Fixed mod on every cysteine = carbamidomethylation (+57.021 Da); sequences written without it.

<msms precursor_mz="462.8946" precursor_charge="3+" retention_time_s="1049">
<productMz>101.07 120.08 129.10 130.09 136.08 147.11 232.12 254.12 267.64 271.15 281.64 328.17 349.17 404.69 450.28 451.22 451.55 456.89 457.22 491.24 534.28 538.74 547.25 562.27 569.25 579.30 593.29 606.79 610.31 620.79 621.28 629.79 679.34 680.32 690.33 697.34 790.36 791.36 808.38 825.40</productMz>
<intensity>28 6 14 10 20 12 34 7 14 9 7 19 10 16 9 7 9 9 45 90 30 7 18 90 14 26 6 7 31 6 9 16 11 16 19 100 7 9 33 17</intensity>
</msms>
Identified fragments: y1 147.11, y3 450.28, y4 610.31, y5 697.34, y5^2 349.17, y6 825.40, b2 271.15, b3 328.17, b4 491.24, b5 562.27, b5^2 281.64, b6 690.33, b9^2 547.25, b10^2 620.79, y1-H2O 129.10, y1-NH3 130.09, y4-NH3 593.29, y5-H2O 679.34, y5-NH3 680.32, y6-NH3 808.38, y6-NH3^2 404.69, b2-NH3 254.12, b9-NH3^2 538.74, a5 534.28, precursor-H2O^3 456.89, precursor-NH3^3 457.22, Imm-Q 101.07, Imm-F 120.08, Imm-Y 136.08
Candidates:
* NRGYAQSCRFK - very high, 99%
Modifications: only the fixed ones | Chemical formula: C58H91N21O17S | Precursor error: -0.2 ppm | Share of listed intensity explained: 82% | Measured neutral mass: 1385.662 Da

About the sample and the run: Sample from Homo sapiens. Sample conditions: strain: U2OS; treatment: hydroxyurea; time: 2 h; extract: His10-SUMO-2 conjugate purification (denaturing). The digest was prepared with trypsin. The spectra were recorded with HCD fragmentation.